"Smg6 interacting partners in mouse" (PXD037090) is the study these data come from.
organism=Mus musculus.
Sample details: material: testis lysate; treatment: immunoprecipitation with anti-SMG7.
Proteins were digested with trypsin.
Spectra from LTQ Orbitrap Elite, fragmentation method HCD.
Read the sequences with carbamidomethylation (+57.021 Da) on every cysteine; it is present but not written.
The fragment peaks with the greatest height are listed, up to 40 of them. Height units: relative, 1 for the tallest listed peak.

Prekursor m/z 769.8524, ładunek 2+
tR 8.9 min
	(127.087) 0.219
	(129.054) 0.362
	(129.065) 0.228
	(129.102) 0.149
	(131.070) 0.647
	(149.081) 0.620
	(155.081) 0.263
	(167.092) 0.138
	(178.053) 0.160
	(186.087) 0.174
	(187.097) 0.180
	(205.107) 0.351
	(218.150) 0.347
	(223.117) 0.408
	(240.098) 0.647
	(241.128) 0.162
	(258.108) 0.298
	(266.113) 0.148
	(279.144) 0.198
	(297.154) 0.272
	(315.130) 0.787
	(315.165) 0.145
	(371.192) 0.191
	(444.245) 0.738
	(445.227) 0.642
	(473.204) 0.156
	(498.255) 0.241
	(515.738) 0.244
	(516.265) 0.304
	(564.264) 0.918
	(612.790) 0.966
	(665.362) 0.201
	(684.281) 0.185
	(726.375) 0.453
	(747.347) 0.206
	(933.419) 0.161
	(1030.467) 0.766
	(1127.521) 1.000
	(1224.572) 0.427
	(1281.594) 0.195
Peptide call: (ac)-SQGPPPGESSEPEAK
ID confidence: very high, 99%
Could also be: none close
PTMs: acetylation on the N-terminus
Calculated monoisotopic mass: 1537.6896 Da
Bond coverage: 8 of 14
Protein match: Nonsense-mediated mRNA decay factor SMG5 (Smg5, Q6ZPY2)
Location: 2-16
Species: Mus musculus
Neutral mass: 1537.690 Da
Labelled peaks: 127.087 [GP-CO internal]; 129.102 [y1-H2O+]; 155.081 [GP internal]; 186.087 [QG internal]; 218.150 [y2+]; 240.098 [b2-H2O+]; 258.108 [b2+]; 315.130 [b3+]; 444.245 [y4+]; 515.738 [y10++]; 564.264 [y11++]; 612.790 [y12++]; 747.347 [y7+]; 933.419 [y9+]; 1030.467 [y10+]; 1127.521 [y11+]; 1224.572 [y12+]; 1281.594 [y13+]